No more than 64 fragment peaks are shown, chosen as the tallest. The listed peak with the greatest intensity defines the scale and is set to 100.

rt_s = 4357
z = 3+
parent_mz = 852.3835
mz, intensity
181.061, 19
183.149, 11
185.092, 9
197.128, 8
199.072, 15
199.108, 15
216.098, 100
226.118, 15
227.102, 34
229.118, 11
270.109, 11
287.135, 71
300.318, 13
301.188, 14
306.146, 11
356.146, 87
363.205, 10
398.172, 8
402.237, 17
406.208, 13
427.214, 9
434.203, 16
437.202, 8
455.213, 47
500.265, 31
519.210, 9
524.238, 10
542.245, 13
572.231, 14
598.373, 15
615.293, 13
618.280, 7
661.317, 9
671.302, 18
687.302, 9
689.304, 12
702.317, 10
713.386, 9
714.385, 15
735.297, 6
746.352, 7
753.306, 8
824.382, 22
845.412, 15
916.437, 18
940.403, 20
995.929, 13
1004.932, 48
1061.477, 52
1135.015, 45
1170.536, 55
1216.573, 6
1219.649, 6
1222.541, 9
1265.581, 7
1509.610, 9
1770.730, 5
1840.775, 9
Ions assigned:
b2-NH3 199.072
b2 216.098
b3-NH3 270.109
b3 287.135
y3 363.205
a4 406.208
b4 434.203
y4 500.265
y9++ 524.238
y5 615.293
y8 916.437
y16++ 940.403
y17-H2O++ 995.929
y17++ 1004.932
y18++ 1061.477
y19++ 1135.015
y20++ 1170.536
Peptide call: SQAFIEMETREDAMAMVDHCLK (99%)
PTMs: none
Molecular formula: C106H171N29O36S4
Precursor error: -1.5 ppm
Matched intensity: 48%
Cleavages seen: 10 of 21

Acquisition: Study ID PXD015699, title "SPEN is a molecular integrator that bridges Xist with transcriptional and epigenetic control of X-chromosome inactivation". The sample was obtained from Mus musculus. Experimental condition: material: nuclear extract; extract: GFP-trap immunoprecipitate. Proteolysis: trypsin. The instrument in this experiment was Q Exactive HF-X; ions were fragmented by HCD.